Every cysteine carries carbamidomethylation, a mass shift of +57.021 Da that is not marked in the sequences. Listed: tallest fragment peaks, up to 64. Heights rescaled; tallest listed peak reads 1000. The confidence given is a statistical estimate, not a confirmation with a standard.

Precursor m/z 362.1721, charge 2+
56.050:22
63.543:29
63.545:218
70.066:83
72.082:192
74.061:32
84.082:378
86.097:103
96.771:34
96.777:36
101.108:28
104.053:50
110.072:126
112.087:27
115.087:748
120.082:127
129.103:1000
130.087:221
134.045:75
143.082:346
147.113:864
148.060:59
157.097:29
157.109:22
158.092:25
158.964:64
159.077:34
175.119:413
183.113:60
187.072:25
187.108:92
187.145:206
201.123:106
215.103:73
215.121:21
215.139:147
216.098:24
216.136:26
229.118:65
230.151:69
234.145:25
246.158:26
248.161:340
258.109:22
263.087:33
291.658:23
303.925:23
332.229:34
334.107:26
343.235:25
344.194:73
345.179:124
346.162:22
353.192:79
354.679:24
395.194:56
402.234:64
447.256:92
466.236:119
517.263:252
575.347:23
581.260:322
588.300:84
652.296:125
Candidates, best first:
#1 AADAM[Oxidation]TK | confident, 99%
PTMs: oxidation on M5
Backbone bonds with an ion: 6 of 6
Cleavage: one end was not made by the enzyme
Peak assignments: 74.061 (Imm-T); 84.082 (Imm-K-NH3); 101.108 (Imm-K); 104.053 (Imm-M); 115.087 (a(2)); 129.103 (y(1)-H2O); 130.087 (y(1)-NH3); 143.082 (b(2)); 147.113 (y(1)); 230.151 (y(2)-H2O); 248.161 (y(2)); 258.109 (b(3)); 334.107 (DAM[Oxidation] internal); 395.194 (y(3)); 402.234 (y(4)-CH4SO); 466.236 (y(4)); 517.263 (y(5)-CH4SO); 581.260 (y(5)); 588.300 (y(6)-CH4SO); 652.296 (y(6))

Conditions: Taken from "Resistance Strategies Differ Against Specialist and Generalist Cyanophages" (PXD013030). The sample: organism: Synechococcus; treatment: cyanophage infection. Proteins were digested with trypsin. Peptides were fragmented with HCD and the spectra were recorded on Q Exactive.